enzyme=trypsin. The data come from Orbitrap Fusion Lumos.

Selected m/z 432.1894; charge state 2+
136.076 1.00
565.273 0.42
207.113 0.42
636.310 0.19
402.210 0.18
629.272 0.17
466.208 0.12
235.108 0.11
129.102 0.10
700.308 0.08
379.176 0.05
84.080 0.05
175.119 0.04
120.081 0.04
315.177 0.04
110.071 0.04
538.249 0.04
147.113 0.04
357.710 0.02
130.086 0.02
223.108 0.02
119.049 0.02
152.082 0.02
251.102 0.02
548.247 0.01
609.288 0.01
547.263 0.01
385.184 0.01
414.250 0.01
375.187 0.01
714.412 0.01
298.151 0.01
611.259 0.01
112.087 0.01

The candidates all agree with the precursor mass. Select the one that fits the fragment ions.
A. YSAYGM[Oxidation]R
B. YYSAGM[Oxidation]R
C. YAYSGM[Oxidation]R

Select C (YAYSGM[Oxidation]R). Matched ions (b and y): 4 for A, 3 for B and 6 for C.

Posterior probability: 99%
Identified fragments: imm(R-NH3) 112.087; imm(Y) 136.076; y1 175.119; a2 207.113; internal-YS-CO 223.108; b2 235.108; internal-YS 251.102; y3-CH4SO 315.177; y3 379.176; y4-CH4SO 402.210; y4 466.208; y5-CH4SO 565.273; y5-H2O 611.259; y5 629.272; y6-CH4SO 636.310; y6 700.308